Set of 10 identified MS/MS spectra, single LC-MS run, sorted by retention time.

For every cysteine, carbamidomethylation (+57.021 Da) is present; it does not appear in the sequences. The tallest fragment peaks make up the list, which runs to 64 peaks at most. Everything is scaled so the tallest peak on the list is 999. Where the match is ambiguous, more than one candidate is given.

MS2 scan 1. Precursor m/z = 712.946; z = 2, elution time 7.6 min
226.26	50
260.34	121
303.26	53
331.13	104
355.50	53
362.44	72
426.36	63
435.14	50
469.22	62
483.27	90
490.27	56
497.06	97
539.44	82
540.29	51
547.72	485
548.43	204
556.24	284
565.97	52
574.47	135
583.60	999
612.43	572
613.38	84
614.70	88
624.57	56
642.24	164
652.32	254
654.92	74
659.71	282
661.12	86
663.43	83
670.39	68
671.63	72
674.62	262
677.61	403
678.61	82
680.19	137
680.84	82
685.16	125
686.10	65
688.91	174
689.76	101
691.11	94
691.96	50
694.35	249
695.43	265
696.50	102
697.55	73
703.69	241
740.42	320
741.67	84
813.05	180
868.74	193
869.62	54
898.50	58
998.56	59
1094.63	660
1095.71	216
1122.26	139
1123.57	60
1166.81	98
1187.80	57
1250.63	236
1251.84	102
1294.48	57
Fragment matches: y5 at 612.43, y6 +K at 740.42, y7 +K at 868.74, y9 +PE at 1094.63, y9²⁺ at 547.72, y10²⁺ +A at 583.60, b3 +MKA at 331.13, b6 +PEK at 685.16, b11 at 1250.63, y8-H2O²⁺ at 490.27, y10-H2O²⁺ at 574.47, prec-H2O²⁺ at 703.69, y5 13C at 613.38, b6 13C at 686.10, y7 13C at 869.62, y9 13C at 1095.71
Possible sequences: {"MKAPEKKPLVKR": "99%"}
Backbone bonds with an ion: 6 of 11

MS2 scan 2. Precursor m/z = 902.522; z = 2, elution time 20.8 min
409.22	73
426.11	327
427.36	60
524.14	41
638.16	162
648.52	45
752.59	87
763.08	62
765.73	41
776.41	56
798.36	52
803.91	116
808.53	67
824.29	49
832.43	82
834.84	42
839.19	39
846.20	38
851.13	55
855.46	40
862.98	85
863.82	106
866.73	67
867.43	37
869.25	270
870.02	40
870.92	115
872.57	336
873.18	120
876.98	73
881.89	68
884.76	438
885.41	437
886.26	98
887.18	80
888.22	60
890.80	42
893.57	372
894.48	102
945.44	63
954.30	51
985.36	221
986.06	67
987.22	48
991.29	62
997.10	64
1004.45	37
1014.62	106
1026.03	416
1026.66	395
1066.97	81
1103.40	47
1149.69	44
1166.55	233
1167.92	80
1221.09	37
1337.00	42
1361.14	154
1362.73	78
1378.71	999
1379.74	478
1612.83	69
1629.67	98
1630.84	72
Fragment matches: y3 +NHR at 426.11, y5 +PD at 638.16, b7 at 798.36, b10 +VLR at 1166.55, b12 +PD at 1378.71, b14 +NH at 1629.67, y4-NH3 at 524.14, y6-H2O at 776.41, y9-NH3 at 1103.40, b10-NH3 at 1149.69, b14-NH3 at 1612.83, prec-H2O²⁺ at 893.57, b12 13C at 1379.74, b14 13C at 1630.84
Possible sequences: {"KKNVLTNVLRPDNHR": "90%"}
Backbone bonds with an ion: 4 of 14

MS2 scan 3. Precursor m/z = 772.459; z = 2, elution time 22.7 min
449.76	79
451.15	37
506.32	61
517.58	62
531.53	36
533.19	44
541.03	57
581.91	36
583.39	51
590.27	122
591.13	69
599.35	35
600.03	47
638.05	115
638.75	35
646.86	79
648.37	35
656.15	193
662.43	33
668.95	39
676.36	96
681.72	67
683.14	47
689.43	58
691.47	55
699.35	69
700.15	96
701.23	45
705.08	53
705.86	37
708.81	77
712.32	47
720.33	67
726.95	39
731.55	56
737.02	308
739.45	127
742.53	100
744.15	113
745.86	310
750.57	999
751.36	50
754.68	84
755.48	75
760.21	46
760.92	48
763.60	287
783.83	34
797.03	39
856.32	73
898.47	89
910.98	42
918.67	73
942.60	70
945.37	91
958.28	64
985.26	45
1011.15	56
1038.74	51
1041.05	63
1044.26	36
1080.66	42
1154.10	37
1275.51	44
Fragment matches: y6 at 646.86, y7 +V at 745.86, y11²⁺ at 638.05, b12²⁺ at 656.15, prec-H2O²⁺ at 763.60
Possible sequences: {"TPAVHRHVLSVLSK": "99%"}
Backbone bonds with an ion: 4 of 13

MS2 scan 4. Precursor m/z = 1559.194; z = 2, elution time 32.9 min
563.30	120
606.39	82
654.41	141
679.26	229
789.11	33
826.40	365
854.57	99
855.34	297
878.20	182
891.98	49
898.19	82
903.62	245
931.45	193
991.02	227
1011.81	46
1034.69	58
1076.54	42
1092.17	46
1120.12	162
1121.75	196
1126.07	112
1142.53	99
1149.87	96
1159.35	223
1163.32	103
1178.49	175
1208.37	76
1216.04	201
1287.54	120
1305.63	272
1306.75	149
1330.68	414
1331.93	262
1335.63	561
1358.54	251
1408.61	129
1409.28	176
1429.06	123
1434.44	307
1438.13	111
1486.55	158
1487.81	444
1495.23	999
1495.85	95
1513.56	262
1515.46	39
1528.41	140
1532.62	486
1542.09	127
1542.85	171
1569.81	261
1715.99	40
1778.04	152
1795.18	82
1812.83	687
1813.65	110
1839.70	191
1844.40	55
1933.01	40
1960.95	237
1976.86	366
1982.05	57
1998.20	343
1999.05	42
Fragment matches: y15 at 1812.83, y17 +GK at 1998.20, y24²⁺ at 1358.54, b7 at 654.41, b9 +AE at 854.57, b13 at 1305.63, b17 at 1839.70, b18 +H at 1976.86, b24²⁺ at 1335.63, b25²⁺ +F at 1409.28, b12-H2O at 1159.35, b13-H2O at 1287.54, a9 at 826.40, b13 13C at 1306.75, y15 13C at 1813.65, y17 13C at 1999.05
Possible sequences: {"TLTSGGHAEHEGKPYCNHPCYAAMFGPK": "90%"}
Backbone bonds with an ion: 9 of 27

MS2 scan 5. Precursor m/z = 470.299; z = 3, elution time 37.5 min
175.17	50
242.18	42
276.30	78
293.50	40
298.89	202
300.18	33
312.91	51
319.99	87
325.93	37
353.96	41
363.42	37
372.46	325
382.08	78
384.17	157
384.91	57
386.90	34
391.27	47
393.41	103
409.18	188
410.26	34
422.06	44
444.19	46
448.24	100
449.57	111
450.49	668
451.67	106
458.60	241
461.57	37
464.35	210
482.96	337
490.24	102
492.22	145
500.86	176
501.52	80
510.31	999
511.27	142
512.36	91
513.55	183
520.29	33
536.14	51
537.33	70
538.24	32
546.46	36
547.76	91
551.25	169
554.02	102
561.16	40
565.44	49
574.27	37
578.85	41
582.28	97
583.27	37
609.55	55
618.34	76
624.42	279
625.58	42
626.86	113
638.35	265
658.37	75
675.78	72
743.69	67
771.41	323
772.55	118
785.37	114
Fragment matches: y1 +R at 175.17, y3 +FS at 409.18, y4 +T at 510.31, y5 +K at 638.35, y5²⁺ at 319.99, y6 +F at 785.37, y6²⁺ at 393.41, y10²⁺ at 626.86, b5 at 624.42, b6 +F at 771.41, b7²⁺ +K at 450.49, b8²⁺ +T at 500.86, y3-H2O at 391.27, y6-H2O²⁺ at 384.17, prec-H2O³⁺ at 464.35, y3 13C at 410.26, b5 13C at 625.58, b6 13C at 772.55
Possible sequences: {"RKLLLFKTFSR": "99%"}
Backbone bonds with an ion: 6 of 10

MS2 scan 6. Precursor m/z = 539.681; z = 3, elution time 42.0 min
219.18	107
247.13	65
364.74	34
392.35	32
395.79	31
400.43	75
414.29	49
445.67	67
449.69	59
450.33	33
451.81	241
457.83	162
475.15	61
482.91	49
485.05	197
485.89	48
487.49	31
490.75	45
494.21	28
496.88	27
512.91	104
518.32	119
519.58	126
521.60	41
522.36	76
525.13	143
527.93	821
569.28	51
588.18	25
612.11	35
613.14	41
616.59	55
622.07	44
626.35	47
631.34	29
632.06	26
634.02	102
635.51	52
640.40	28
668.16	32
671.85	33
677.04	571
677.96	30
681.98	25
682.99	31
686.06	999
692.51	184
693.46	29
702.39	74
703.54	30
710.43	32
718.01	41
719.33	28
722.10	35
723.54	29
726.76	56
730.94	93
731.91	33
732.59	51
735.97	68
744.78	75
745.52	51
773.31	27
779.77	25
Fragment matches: y12²⁺ at 686.06, y12³⁺ at 457.83, b5 at 519.58, b12²⁺ at 692.51, y12-H2O²⁺ at 677.04, a2 at 219.18
Possible sequences: {"FVTGNKILRILKSK": "99%"}
Backbone bonds with an ion: 3 of 13

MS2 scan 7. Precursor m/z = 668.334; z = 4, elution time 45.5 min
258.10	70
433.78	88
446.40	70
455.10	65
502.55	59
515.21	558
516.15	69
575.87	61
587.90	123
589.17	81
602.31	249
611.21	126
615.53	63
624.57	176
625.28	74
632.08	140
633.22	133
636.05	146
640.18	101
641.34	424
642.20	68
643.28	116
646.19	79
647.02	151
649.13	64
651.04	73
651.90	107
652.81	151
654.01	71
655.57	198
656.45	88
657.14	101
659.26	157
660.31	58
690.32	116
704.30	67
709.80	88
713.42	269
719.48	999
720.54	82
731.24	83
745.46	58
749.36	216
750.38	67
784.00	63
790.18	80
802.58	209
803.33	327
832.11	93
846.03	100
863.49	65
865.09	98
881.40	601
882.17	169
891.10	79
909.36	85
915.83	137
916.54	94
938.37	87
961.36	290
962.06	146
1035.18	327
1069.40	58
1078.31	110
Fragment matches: y5 at 515.21, y5²⁺ at 258.10, y6 +S at 602.31, y7 +F at 749.36, y8 +C at 909.36, y8²⁺ at 455.10, b11²⁺ at 655.57, b15²⁺ at 846.03, b16²⁺ +A at 881.40, b17²⁺ +C at 961.36, b18²⁺ +F at 1035.18, b19³⁺ +S at 719.48, b21³⁺ +PD at 790.18, b17³⁺ or a6 at 641.34, y5 13C at 516.15, y7 13C at 750.38
Possible sequences: {"ASFLYSLPHRHPVNAACFSPDGAR": "90%"}
Backbone bonds with an ion: 7 of 23

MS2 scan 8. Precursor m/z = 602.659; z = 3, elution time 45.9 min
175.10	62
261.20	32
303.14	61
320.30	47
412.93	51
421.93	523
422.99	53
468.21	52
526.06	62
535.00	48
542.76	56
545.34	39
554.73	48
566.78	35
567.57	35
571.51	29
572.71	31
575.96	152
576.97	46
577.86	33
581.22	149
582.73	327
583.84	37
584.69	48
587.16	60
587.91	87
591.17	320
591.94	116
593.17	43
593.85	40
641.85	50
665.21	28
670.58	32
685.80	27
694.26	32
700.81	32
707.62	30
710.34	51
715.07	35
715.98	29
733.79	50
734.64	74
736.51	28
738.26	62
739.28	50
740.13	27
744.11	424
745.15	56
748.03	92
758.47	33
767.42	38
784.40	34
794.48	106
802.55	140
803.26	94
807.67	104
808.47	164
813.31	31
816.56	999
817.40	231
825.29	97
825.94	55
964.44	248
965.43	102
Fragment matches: y1 +R at 175.10, y4 +GVH at 468.21, y7²⁺ +AFR at 421.93, y10²⁺ +IPE at 591.17, y11²⁺ +T at 641.85, y13²⁺ +GF at 744.11, b6 at 738.26, b8 +PE at 964.44, b13²⁺ at 748.03, b14²⁺ +H at 816.56, b2-NH3 at 303.14, b14-H2O²⁺ at 807.67, b8 13C at 965.43
Possible sequences: {"YRGFTIPEAFRGVHR": "99%"}
Backbone bonds with an ion: 8 of 14

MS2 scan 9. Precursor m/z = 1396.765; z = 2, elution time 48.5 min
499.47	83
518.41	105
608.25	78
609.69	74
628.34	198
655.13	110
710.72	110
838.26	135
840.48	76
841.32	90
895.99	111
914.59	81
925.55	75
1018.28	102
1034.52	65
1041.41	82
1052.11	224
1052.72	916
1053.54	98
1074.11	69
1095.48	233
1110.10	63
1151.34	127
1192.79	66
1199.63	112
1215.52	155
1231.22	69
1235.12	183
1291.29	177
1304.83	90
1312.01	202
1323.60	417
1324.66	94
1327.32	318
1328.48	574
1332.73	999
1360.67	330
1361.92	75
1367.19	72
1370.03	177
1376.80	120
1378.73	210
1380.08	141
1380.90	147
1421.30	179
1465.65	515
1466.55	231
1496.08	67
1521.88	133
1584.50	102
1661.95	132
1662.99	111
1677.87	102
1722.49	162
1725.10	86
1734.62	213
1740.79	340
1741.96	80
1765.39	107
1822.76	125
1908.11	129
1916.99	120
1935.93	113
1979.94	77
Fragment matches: y12 at 1327.32, y15 +YIH at 1740.79, b5 at 608.25, b9 at 1052.72, b10 +Y at 1215.52, b11 +I at 1328.48, b12 +H at 1465.65, b14 +PV at 1661.95, b18²⁺ at 1074.11, b23²⁺ at 1323.60, y6-H2O at 628.34, y8-H2O at 840.48, y8-NH3 at 841.32, b9-H2O at 1034.52, b16-H2O at 1916.99, b9 13C at 1053.54, b12 13C at 1466.55, b14 13C at 1662.99, y15 13C at 1741.96
Possible sequences: {"LKRPIELSDYIHPVCLPDKQTAAK": "90%"}
Backbone bonds with an ion: 8 of 23

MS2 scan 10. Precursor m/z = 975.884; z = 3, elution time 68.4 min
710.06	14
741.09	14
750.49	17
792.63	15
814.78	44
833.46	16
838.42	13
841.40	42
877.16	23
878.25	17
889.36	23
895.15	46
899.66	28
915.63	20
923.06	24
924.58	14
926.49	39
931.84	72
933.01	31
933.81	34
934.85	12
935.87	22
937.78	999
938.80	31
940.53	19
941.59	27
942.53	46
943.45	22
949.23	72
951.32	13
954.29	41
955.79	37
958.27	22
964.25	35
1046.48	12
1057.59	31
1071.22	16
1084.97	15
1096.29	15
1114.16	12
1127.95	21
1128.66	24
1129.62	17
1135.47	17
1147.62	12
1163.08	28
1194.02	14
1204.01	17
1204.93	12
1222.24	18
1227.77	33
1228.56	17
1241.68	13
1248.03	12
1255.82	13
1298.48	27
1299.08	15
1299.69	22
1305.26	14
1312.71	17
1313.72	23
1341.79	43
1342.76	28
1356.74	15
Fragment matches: y9 at 942.53, y10 +D at 1057.59, y11 +A at 1128.66, y12 +V at 1227.77, y27³⁺ at 937.78, b17²⁺ at 899.66, y9 13C at 943.45, y11 13C at 1129.62
Possible sequences: {"DKPAQIRFSNISAAKAVADAIRTSLGPK": "90%"}
Backbone bonds with an ion: 5 of 27

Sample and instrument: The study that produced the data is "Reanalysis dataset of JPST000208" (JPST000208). Taxonomy: Homo sapiens. Recorded for this sample: material: cultured cells; health: colorectal cancer; mixed cell lines: SW480 (non-metastatic) and SW620 (metastatic). Proteins were cut into peptides with trypsin. Acquired on LTQ Orbitrap Velos. Fragment tolerance: 0.5 m/z.